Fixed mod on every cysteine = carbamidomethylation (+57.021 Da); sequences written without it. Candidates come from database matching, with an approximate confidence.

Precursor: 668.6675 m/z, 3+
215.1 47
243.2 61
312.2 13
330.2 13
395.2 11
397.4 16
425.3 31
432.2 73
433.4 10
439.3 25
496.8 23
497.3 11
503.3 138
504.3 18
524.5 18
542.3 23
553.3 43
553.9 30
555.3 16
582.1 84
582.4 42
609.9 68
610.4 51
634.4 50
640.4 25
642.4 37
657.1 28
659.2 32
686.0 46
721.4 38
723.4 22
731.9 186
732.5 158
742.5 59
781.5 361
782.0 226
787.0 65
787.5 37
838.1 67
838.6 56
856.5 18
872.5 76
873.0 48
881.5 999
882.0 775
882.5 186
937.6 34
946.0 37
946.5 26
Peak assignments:
  881.5 y15²⁺
  781.5 y13²⁺
  731.9 y12²⁺
  503.3 y4
  582.1 y15-H2O³⁺
  872.5 y15-H2O²⁺
  432.2 y3
  609.9 y10²⁺
  838.1 y14²⁺
  787.0 b14²⁺
  243.2 b2
  634.4 y5
  215.1 a2
  686.0 b12²⁺
  721.4 y6
  946.0 y16²⁺
  642.4 b11²⁺
  425.3 b4-H2O
  496.8 y8²⁺
  542.3 b5
  504.3 y4 13C
  330.2 b3
  433.4 y3 13C
Best candidate: LESLVEDLIDRSMAPCR (prob. 99%)
Calculated monoisotopic mass: 2002.9816 Da; Error: -0.5 ppm; Backbone bonds with an ion: 11 of 16; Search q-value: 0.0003; Protein's organism: Acidithiobacillus caldus; Precursor neutral mass: 2002.981 Da

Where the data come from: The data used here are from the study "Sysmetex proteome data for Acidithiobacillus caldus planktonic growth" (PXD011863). This one is from Acidithiobacillus caldus. Conditions of this sample: material: planktonic cells. Digestion was done with trypsin. Note that the instrument was LTQ Orbitrap Elite. Fragment m/z values are accurate only to about 0.5.